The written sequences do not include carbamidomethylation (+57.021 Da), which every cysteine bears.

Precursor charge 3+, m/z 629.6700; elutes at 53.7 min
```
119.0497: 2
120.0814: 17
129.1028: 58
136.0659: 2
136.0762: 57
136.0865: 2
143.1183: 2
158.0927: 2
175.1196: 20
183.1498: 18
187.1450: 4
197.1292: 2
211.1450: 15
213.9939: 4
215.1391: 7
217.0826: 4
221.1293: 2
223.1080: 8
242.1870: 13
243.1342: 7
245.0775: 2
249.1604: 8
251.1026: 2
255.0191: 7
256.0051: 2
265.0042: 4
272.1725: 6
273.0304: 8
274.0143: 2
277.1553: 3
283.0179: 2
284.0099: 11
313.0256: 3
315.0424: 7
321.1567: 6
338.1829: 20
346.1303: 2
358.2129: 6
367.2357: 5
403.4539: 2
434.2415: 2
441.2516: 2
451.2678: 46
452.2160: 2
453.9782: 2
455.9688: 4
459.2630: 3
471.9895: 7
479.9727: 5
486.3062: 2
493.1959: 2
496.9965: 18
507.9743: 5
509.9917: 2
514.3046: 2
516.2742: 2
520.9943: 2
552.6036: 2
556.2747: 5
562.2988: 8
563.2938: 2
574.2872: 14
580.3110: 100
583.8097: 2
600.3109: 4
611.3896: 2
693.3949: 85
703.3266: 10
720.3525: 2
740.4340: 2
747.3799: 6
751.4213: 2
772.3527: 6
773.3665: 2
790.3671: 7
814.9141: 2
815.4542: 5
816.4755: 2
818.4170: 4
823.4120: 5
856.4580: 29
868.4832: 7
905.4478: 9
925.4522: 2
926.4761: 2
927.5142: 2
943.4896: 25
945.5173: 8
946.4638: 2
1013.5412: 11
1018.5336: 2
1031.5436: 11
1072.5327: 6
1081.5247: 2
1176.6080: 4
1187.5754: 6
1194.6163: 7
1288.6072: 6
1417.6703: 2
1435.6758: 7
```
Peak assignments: 175.1196 y1, 338.1829 y2, 451.2678 y3, 580.3110 y4, 693.3949 y5, 856.4580 y6, 943.4896 y7, 1072.5327 y8, 1288.6072 y10, 1435.6758 y11, 823.4120 y13++, 242.1870 b2, 1031.5436 b9, 516.2742 b9++, 1194.6163 b10, 158.0927 y1-NH3, 321.1567 y2-NH3, 434.2415 y3-NH3, 562.2988 y4-H2O, 1417.6703 y11-H2O, 1013.5412 b9-H2O, 183.1498 int. PI-CO, 211.1450 int. PI, 215.1391 int. LE-CO, 217.0826 int. TD, 223.1080 int. SY-CO, 243.1342 int. LE, 245.0775 int. DE, 249.1604 int. YL-CO, 251.1026 int. SY, 277.1553 int. YL, 358.2129 int. PIF, 459.2630 int. PIFT, 486.3062 int. KPIF, 493.1959 int. FTDE, 574.2872 int. PIFTD, 703.3266 int. PIFTDE, 120.0814 immonium F, 136.0762 immonium Y
Plausible peptides:
#1 IKPIFTDESYLELYR | very strong, 98%
Formula: C89H135N19O26 | Precursor mass error: +3.0 ppm | Protein: Exosome complex component 10 (EXOSC10, Q01780) | Position in protein: 482-496 | Taxon: Homo sapiens | Observed mass: 1885.988 Da

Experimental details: The sample analysed here came from Homo sapiens. The fragmentation method was HCD.